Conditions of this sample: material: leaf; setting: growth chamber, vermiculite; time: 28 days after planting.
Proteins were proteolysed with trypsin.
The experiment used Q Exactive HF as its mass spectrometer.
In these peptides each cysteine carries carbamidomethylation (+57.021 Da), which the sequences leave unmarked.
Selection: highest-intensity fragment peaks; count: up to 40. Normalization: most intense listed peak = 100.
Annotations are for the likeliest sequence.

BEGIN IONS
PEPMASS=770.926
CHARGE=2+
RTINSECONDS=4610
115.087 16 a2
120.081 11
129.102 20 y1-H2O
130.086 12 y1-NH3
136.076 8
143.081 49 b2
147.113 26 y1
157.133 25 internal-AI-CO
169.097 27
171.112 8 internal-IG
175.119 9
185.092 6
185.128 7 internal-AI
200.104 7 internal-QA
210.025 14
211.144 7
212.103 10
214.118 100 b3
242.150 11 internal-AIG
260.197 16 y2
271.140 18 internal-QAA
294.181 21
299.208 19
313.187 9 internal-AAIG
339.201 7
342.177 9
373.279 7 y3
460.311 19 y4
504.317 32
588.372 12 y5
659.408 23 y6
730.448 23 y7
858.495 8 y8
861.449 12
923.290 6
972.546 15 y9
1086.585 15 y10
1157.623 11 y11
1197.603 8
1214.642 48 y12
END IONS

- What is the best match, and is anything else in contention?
  AAAIGANNQAAQSILK [0.99]